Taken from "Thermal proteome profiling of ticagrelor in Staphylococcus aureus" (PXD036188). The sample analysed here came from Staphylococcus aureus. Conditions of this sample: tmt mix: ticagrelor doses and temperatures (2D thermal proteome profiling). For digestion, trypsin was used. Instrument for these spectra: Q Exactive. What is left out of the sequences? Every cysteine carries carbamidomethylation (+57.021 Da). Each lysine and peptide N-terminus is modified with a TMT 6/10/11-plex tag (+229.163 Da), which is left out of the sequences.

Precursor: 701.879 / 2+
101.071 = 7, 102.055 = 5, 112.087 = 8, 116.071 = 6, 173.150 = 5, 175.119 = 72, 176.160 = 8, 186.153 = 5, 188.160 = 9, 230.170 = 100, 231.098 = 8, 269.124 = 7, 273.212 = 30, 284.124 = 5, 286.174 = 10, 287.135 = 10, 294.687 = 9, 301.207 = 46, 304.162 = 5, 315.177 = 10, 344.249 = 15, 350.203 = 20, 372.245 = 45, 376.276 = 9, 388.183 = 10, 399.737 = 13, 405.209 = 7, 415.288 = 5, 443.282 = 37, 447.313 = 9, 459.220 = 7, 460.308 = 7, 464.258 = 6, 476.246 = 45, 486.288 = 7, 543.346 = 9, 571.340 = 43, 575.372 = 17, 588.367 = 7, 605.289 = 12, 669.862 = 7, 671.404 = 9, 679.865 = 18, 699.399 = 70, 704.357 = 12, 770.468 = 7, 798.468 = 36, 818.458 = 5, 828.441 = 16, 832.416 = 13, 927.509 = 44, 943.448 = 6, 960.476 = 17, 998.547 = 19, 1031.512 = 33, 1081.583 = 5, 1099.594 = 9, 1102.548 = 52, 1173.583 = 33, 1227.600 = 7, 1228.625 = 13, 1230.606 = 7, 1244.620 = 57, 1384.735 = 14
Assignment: AAAQQVEATER, 99%
PTMs: only the fixed ones
Formula: C55[13C]4H100N17[15N]O21
Matched intensity: 71%
Backbone bonds with an ion: 10 of 10
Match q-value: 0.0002
Stretches of unproven order: none
Peak identities:
101.071: imm Q
102.055: imm E
112.087: imm R-NH3
175.119: y1
230.170: cleaved tag
231.098: internal-TE
273.212: a1
287.135: y2-NH3
301.207: b1
304.162: y2
344.249: a2
372.245: b2
388.183: y3-NH3
405.209: y3
415.288: a3
443.282: b3
459.220: y4-NH3
476.246: y4
543.346: a4
571.340: b4
605.289: y5
671.404: a5
699.399: b5
704.357: y6
770.468: a6
798.468: b6
832.416: y7
927.509: b7
943.448: y8-NH3
960.476: y8
998.547: b8
1031.512: y9
1081.583: b9-H2O
1099.594: b9
1102.548: y10